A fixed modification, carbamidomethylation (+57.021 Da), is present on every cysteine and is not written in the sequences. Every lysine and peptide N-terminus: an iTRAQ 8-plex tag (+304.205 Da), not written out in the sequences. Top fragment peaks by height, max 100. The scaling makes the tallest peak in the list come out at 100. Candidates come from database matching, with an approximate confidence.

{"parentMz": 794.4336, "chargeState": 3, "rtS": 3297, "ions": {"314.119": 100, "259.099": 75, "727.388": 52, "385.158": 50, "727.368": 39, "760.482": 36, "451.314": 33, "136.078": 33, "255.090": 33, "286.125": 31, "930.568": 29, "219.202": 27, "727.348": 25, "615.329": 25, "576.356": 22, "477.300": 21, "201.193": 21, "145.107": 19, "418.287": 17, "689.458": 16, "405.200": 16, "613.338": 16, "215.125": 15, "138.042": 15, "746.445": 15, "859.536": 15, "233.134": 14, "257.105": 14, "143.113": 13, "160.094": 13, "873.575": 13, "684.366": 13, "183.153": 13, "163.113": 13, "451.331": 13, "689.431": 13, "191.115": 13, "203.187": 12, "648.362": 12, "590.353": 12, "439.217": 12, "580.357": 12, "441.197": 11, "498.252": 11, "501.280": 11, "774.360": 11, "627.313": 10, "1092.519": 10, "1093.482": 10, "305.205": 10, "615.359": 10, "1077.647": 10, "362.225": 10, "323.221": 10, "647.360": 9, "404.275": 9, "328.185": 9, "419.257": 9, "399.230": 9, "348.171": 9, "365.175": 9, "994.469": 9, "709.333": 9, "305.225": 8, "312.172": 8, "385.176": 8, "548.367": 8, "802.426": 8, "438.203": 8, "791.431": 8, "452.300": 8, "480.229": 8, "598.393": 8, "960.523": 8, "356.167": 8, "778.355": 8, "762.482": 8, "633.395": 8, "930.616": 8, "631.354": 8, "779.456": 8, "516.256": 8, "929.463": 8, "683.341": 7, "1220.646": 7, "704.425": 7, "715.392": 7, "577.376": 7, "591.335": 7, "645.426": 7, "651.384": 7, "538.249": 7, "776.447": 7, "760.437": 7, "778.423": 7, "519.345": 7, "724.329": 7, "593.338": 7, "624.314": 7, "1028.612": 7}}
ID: TAVLALGFVLYSDPEQTPR [0.90]
Mass error: -6.5 ppm; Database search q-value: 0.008
Peak identities: 501.280 = y4, 727.368 = y6, 477.300 = b2, 576.356 = b3, 689.458 = b4, 760.482 = b5, 873.575 = b6, 1077.647 = b8, 548.367 = a3, 136.078 = Imm-Y

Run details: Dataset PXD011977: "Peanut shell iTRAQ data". The sample material stems from Arachis hypogaea. Sample details: run type: fraction series; material: shell; extract: high-pH reversed-phase peptide fraction; itraq channels: mixed treatment conditions. The digest was prepared with trypsin. Tandem mass spectra were obtained on TripleTOF 5600.